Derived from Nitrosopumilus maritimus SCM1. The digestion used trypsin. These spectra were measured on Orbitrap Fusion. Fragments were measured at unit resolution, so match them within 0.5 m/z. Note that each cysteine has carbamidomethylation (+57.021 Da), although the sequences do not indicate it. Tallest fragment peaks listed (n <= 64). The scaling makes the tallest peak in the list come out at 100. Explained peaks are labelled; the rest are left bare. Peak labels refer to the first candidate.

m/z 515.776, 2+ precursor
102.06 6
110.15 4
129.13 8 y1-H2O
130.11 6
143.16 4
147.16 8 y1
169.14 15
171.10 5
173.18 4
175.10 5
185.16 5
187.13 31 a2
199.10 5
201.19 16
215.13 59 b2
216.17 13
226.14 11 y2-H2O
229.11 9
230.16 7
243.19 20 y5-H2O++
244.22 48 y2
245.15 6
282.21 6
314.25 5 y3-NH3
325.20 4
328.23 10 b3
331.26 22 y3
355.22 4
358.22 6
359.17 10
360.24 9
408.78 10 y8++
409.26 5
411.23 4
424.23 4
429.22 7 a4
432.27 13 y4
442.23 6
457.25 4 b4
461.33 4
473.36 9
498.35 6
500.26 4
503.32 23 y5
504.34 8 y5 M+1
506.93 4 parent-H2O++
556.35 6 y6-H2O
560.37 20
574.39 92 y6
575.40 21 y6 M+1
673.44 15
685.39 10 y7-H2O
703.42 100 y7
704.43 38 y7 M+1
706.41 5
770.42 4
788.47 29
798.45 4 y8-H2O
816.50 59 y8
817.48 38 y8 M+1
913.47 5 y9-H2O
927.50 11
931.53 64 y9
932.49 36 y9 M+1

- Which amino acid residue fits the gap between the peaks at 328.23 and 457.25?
  Subtraction gives 129.02, which matches the residue mass of glutamate (E) (129.04).

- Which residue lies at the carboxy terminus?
  Lysine, symbol K.

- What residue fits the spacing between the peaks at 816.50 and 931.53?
  For a gap of 115.03, the match is aspartate (D), with residue mass 115.03.

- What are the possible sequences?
  VDIEAATSPK
Posterior probability: 0.99